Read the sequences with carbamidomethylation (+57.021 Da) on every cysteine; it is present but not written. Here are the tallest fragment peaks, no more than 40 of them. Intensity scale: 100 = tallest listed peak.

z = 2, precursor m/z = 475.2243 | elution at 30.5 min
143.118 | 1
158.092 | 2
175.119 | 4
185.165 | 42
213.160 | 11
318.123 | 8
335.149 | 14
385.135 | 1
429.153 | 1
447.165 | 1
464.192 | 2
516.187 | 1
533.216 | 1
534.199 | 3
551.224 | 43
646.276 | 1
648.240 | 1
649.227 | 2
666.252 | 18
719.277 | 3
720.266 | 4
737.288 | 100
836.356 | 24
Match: IVADSECR
Posterior probability: 0.99
Modifications: only the fixed ones
Theoretical neutral mass: 948.4335 Da
Precursor mass error: +0.6 ppm
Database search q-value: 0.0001
Neutral mass: 948.434 Da
Assignments:
- 158.09: y1-NH3
- 175.12: y1
- 185.17: a2
- 213.16: b2
- 318.12: y2-NH3
- 335.15: y2
- 447.17: y3-NH3
- 464.19: y3
- 533.22: y4-H2O
- 534.20: y4-NH3
- 551.22: y4
- 648.24: y5-H2O
- 649.23: y5-NH3
- 666.25: y5
- 719.28: y6-H2O
- 720.27: y6-NH3
- 737.29: y6
- 836.36: y7

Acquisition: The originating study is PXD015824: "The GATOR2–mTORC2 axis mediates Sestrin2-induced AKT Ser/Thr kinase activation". In terms of species, the sample is from Homo sapiens. The study asks how Sestrin2 activates AKT in liver cells and whether it acts through GATOR2 and mTORC2. HepG2 cells were transduced with adenovirus expressing GFP (control) or Flag-Sestrin2, and Flag immunoprecipitates were analysed by LC-MS/MS to identify Sestrin2 interaction partners. Sample details: strain: HepG2; material: cell lysate; extract: anti-Flag pull-down; time: 24 h after adenovirus. Enzymatic digestion was performed using trypsin. The fragmentation method was HCD, and the measurements were made on Orbitrap Fusion.